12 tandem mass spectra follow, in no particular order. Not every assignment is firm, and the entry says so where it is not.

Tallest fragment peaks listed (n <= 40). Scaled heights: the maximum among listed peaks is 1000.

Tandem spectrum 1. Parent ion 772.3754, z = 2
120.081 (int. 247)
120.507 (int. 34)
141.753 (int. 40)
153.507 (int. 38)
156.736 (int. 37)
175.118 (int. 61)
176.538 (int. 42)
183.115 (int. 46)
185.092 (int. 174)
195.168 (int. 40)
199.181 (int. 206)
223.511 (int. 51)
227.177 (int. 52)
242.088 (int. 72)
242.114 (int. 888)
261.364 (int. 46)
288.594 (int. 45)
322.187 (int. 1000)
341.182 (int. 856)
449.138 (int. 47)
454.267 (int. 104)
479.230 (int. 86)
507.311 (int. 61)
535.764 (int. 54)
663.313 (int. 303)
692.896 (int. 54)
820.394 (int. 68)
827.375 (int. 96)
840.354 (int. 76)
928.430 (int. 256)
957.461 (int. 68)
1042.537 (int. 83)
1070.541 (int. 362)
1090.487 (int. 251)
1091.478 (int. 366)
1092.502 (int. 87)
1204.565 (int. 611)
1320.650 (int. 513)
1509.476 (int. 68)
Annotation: none made
Rank 1: no reliable match
Precursor neutral mass: 1542.736 Da

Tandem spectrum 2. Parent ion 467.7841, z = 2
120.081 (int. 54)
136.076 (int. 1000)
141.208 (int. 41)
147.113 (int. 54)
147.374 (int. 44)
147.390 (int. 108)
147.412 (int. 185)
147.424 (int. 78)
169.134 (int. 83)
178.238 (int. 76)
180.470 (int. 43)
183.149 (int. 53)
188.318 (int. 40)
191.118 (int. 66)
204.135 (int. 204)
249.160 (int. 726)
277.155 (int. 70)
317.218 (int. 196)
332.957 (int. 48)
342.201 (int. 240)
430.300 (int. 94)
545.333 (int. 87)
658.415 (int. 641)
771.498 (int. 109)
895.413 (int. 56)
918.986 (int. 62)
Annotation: none made
Rank 1: none found
Precursor neutral mass: 933.554 Da

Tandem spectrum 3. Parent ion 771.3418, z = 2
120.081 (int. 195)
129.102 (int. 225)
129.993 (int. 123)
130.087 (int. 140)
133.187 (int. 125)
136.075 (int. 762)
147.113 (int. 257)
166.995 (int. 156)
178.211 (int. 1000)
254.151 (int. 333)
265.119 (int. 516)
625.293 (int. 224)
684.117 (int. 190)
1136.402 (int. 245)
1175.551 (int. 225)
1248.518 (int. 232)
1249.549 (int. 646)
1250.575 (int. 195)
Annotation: none made
Rank 1: unknown
Precursor neutral mass: 1540.669 Da

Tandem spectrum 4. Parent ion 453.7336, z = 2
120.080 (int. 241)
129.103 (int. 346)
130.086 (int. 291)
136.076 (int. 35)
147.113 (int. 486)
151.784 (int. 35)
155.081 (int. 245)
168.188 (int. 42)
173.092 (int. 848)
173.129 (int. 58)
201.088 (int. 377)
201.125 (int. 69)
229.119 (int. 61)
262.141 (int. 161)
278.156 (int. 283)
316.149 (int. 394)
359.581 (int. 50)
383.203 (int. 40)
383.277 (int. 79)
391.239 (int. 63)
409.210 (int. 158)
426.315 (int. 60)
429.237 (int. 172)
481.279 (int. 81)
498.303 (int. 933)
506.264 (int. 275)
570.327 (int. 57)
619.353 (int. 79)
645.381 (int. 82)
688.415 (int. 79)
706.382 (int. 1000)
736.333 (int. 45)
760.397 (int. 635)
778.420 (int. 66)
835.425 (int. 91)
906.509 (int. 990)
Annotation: 147.113 y1 +K | 278.156 y2 +M | 391.239 y3 +L | 506.264 y4 +D | 619.353 y5 +I | 706.382 y6 +S | 835.425 y7 +E | 201.088 b2 +AE | 129.103 y1-H2O | 130.086 y1-NH3 | 409.210 y7-H2O^2 | 173.092 a2 | 173.129 internal-SI-CO | 201.125 internal-SI | 229.119 internal-ID | 316.149 internal-SID | 429.237 internal-SIDL
Rank 1: AESIDLMK [0.99]
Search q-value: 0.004
Precursor neutral mass: 905.453 Da

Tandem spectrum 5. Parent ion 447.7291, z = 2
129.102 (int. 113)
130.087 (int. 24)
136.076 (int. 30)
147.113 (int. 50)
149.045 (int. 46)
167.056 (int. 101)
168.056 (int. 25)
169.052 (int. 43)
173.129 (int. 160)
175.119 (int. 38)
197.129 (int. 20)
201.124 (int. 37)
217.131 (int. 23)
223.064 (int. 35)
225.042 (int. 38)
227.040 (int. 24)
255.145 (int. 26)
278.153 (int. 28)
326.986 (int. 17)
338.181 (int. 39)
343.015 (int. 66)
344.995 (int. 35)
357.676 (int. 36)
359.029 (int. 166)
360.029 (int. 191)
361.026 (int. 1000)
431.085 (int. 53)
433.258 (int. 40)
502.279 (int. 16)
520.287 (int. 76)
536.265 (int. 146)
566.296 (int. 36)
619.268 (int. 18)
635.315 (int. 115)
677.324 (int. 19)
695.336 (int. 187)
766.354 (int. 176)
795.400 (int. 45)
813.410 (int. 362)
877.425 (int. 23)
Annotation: 175.119 y1 +R | 520.287 y4 +FTP | 635.315 y5 +D | 766.354 y6 +M | 255.145 y2-NH3 | 502.279 y4-H2O
Rank 1: KMDFTPR [0.85]
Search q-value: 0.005
Precursor neutral mass: 893.444 Da

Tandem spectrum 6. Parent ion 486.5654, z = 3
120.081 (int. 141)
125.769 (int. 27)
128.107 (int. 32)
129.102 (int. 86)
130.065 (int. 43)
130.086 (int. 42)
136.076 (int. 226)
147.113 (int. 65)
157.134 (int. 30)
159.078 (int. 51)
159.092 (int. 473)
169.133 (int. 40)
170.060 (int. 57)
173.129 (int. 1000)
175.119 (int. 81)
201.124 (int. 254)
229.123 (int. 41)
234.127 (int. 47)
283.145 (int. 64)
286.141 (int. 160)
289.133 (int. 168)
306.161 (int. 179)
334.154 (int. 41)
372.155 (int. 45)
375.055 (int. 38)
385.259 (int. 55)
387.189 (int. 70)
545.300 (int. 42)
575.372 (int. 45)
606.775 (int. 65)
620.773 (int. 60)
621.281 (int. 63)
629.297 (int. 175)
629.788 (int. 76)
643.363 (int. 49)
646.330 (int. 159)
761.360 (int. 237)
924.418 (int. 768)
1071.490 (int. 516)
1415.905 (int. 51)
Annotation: none made
Rank 1: no confident match
Precursor neutral mass: 1456.674 Da

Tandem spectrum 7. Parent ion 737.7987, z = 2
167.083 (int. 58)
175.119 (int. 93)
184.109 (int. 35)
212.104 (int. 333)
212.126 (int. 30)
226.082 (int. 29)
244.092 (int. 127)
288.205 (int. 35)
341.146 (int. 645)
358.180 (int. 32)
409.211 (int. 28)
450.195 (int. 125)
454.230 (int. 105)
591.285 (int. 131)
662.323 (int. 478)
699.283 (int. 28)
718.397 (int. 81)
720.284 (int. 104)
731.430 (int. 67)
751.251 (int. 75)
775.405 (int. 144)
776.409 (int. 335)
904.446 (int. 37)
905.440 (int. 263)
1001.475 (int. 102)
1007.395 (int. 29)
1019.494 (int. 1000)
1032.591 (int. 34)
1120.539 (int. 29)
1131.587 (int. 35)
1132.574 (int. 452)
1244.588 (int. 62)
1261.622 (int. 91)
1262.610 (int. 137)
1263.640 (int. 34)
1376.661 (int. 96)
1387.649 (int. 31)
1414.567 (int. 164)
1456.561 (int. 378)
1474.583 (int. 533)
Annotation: none made
Rank 1: unassigned
Precursor neutral mass: 1473.583 Da

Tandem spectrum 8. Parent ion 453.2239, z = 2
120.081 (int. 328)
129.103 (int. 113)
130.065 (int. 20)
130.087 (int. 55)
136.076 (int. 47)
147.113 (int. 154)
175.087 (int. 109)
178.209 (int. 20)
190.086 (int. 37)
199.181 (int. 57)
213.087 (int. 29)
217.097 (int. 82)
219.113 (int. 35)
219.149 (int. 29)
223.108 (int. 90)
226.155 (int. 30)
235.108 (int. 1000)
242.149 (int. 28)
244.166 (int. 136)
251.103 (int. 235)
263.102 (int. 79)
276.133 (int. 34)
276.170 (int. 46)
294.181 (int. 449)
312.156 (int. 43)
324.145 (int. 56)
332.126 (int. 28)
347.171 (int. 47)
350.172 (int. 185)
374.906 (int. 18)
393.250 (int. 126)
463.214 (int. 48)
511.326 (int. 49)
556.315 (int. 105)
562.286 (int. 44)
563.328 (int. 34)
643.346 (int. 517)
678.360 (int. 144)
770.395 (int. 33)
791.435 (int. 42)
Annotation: 147.113 y1 +K | 294.181 y2 +F | 393.250 y3 +V | 556.315 y4 +Y | 643.346 y5 +S | 263.102 b2 +DF | 129.103 y1-H2O | 130.087 y1-NH3 | 276.170 y2-H2O | 332.126 b3-H2O | 235.108 a2 | 223.108 internal-SY-CO | 251.103 internal-SY | 350.172 internal-SYV | 120.081 F immonium | 136.076 Y immonium
Rank 1: DFSYVFK [0.90]
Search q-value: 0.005
Precursor neutral mass: 904.433 Da

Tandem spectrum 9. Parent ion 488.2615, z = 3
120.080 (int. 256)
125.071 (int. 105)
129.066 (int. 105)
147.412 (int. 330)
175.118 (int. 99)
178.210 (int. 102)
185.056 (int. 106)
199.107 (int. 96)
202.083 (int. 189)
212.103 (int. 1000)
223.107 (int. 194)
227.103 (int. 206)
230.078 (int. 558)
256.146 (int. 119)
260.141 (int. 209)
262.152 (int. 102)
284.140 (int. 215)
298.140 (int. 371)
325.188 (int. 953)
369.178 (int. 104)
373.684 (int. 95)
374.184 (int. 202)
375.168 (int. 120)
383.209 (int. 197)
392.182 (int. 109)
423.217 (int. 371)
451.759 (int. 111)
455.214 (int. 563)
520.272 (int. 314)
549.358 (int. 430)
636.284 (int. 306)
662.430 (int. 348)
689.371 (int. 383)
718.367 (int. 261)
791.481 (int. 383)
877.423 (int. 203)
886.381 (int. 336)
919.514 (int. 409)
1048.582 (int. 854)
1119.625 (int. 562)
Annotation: none made
Rank 1: no reliable match
Precursor neutral mass: 1461.763 Da

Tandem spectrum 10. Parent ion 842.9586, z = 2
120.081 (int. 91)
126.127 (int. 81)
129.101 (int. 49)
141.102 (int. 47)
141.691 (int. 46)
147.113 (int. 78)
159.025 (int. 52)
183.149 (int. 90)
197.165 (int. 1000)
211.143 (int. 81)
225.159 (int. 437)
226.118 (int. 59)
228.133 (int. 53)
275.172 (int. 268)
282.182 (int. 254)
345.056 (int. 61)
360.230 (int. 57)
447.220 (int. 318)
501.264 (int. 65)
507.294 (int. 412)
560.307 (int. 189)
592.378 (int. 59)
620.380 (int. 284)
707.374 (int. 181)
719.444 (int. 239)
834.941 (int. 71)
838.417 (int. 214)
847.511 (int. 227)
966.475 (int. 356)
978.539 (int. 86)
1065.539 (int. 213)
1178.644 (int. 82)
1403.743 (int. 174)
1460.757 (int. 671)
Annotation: 147.113 y1 +K | 447.220 y4 +NEG | 560.307 y5 +I | 707.374 y6 +F | 978.539 b8 | 129.101 y1-H2O | 120.081 F immonium
Rank 1: SVKQM[+15.9949]FIKFINEGK [0.80]
Precursor neutral mass: 1683.903 Da

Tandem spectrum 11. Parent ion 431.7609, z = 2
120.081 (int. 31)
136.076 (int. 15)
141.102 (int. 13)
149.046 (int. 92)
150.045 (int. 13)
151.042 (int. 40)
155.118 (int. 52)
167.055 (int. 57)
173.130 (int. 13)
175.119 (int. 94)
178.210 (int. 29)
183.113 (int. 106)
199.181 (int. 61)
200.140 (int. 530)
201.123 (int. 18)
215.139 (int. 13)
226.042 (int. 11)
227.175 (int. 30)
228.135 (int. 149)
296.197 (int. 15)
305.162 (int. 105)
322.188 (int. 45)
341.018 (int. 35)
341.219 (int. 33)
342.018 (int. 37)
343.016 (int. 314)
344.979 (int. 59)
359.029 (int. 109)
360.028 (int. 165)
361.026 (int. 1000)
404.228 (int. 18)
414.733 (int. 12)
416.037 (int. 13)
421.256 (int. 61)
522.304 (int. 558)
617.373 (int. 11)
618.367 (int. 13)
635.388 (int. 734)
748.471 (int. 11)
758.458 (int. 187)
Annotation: 175.119 y1 +R | 322.188 y2 +F | 421.256 y3 +V | 522.304 y4 +T | 635.388 y5 +I | 748.471 y6 +L | 228.135 b2 +NL | 341.219 b3 +I | 305.162 y2-NH3 | 404.228 y3-NH3 | 617.373 y5-H2O | 618.367 y5-NH3 | 200.140 a2 | 173.130 internal-TV-CO | 183.113 internal-TV-H2O | 199.181 internal-LI-CO | 201.123 internal-TV | 215.139 internal-IT | 227.175 internal-LI | 120.081 F immonium
Rank 1: NLITVFR [0.98]
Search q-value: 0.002
Precursor neutral mass: 861.507 Da

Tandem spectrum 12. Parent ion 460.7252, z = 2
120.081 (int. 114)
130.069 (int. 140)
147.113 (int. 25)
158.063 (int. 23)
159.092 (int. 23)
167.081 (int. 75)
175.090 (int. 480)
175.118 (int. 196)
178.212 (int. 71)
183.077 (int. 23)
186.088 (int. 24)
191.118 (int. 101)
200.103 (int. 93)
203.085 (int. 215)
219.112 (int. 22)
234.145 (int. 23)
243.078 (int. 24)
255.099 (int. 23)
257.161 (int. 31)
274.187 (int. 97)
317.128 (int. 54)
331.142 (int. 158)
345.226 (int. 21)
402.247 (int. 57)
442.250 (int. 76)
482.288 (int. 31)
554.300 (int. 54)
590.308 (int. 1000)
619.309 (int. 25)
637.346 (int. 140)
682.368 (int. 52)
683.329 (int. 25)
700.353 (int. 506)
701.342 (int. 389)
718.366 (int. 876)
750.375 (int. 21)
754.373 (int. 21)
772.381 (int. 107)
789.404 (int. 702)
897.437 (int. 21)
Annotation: 175.118 y1 +R | 274.187 y2 +V | 402.247 y3 +Q | 590.308 y5 +MG | 718.366 y6 +Q | 789.404 y7 +A | 203.085 b2 +MA | 331.142 b3 +Q | 257.161 y2-NH3 | 701.342 y6-NH3 | 772.381 y7-NH3 | 175.090 a2 | 186.088 internal-GQ | 200.103 internal-AQ | 317.128 internal-QMG
Rank 1: MAQMGQVR [0.95]
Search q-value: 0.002
Precursor neutral mass: 919.436 Da

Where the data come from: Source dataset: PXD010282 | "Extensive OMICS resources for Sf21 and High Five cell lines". The study covers Spodoptera frugiperda and Trichoplusia ni. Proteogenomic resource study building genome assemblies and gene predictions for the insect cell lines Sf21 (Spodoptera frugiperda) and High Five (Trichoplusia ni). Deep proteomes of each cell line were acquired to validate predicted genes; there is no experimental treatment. Protein cleavage by trypsin. Multiply charged fragments may be listed at their singly charged m/z, since the data were charge-deconvoluted.